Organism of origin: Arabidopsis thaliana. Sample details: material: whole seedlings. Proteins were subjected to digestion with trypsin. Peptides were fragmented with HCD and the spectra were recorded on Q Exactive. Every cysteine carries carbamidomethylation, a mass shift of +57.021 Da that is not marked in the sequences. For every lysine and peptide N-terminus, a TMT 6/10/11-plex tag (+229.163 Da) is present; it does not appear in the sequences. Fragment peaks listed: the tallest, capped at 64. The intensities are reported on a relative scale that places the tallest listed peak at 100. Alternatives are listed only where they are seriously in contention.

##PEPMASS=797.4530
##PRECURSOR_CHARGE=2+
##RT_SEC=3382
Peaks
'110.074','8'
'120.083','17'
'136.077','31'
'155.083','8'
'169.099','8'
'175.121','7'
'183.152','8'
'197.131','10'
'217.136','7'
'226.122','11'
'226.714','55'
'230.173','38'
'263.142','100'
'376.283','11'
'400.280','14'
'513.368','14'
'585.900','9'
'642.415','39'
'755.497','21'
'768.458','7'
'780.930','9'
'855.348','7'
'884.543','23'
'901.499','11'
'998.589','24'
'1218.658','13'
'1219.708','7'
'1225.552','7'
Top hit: AVIELENYGLPF, probability 0.99
Modifications: only the fixed ones
Molecular formula: C73[13C]4H117N14[15N]O21
Calculated monoisotopic mass: 1592.8653 Da
Precursor error: +16.4 ppm
Intensity explained: 64%
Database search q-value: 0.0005
Precursor neutral mass: 1592.891 Da
Cleavage: one end was not made by the enzyme
Fragment annotation: y2 at 263.142, b2 at 400.280, b3 at 513.368, b4 at 642.415, b5 at 755.497, b6 at 884.543, b7 at 998.589, b9 at 1218.658, Imm-F at 120.083, Imm-Y at 136.077, whole tag at 230.173